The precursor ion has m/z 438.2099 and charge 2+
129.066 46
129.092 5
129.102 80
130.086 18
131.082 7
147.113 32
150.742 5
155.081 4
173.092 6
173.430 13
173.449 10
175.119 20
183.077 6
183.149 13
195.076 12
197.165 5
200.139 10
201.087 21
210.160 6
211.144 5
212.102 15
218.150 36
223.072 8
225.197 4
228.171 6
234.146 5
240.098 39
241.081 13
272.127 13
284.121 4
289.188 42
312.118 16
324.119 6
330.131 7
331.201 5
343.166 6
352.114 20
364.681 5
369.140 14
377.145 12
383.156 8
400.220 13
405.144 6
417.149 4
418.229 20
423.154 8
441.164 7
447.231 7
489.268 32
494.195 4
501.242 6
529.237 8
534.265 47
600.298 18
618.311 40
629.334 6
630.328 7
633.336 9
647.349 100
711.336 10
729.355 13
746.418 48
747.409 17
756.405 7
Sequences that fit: {"EQEAEAAK": "99%"}
Calculated mass: 874.4032 Da; Precursor error: +2.3 ppm; Share of listed intensity explained: 43%; Cleavages seen: 6 of 7; Source protein: RAB6-interacting golgin (Gorab, Q8BRM2); Species: Mus musculus
Annotation:
129.066 46 unknown
129.092 5 unknown
129.102 80 y1-H2O
130.086 18 y1-NH3
131.082 7 unknown
147.113 32 y1
150.742 5 unknown
155.081 4 unknown
173.092 6 unknown
173.430 13 unknown
173.449 10 unknown
175.119 20 unknown
183.077 6 unknown
183.149 13 unknown
195.076 12 unknown
197.165 5 unknown
200.139 10 y2-H2O
201.087 21 unknown
210.160 6 unknown
211.144 5 unknown
212.102 15 unknown
218.150 36 y2
223.072 8 unknown
225.197 4 unknown
228.171 6 unknown
234.146 5 unknown
240.098 39 b2-H2O
241.081 13 b2-NH3
272.127 13 int(AEA)
284.121 4 unknown
289.188 42 y3
312.118 16 int(EAE-H2O)
324.119 6 unknown
330.131 7 int(EAE)
331.201 5 unknown
343.166 6 unknown
352.114 20 unknown
364.681 5 y7-H2O++
369.140 14 b3-H2O
377.145 12 unknown
383.156 8 unknown
400.220 13 y4-H2O
405.144 6 unknown
417.149 4 unknown
418.229 20 y4
423.154 8 unknown
441.164 7 b4-NH3
447.231 7 unknown
489.268 32 y5
494.195 4 unknown
501.242 6 unknown
529.237 8 unknown
534.265 47 unknown
600.298 18 y6-H2O
618.311 40 y6
629.334 6 unknown
630.328 7 unknown
633.336 9 unknown
647.349 100 unknown
711.336 10 unknown
729.355 13 unknown
746.418 48 unknown
747.409 17 unknown
756.405 7 unknown

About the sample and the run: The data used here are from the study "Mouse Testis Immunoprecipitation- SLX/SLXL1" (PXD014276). Sample origin: Mus musculus. Recorded for this sample: material: testis lysate; treatment: SLX/SLXL1 antibody immunoprecipitation. Enzyme: trypsin. Note that fragmentation was by HCD.